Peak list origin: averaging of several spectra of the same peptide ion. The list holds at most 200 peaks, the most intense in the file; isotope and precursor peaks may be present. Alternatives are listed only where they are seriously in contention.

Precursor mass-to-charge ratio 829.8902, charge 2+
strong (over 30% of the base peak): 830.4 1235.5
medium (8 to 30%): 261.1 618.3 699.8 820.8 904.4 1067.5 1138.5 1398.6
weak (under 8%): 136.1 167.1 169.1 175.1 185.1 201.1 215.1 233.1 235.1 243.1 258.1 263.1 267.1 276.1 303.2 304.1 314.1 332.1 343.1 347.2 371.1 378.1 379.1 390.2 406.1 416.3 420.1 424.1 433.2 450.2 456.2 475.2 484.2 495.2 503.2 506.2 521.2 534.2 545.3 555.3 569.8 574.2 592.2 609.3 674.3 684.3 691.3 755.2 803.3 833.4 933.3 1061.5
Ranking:
1. EMYPAYTEEELKR | 0.99
Mods: none
Formula: C73H111N17O25S
Monoisotopic mass: 1657.7658 Da
Intensity explained: 65%
Bond coverage: 11 of 12
Protein match: Nucleobindin-1 (Nucb1, Q63083)
Organism: Rattus norvegicus
Residues whose order the peaks leave open: E1-M2
Annotation: 175.1 [y1]; 303.2 [y2]; 416.3 [y3]; 545.3 [y4]; 674.3 [y5]; 803.3 [y6]; 904.4 [y7]; 1067.5 [y8]; 1138.5 [y9]; 1235.5 [y10]; 618.3 [y10^2]; 1398.6 [y11]; 699.8 [y11^2]; 261.1 [b2]; 424.1 [b3]; 592.2 [b5]; 755.2 [b6]; 406.1 [b3-18]; 503.2 [b4-18]; 574.2 [b5-18]; 233.1 [a2]; 820.8 [p-18^2]

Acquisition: Biological source: Rattus norvegicus. Fragmentation type: CID. Fragments were measured at unit resolution, so match them within 0.5 m/z.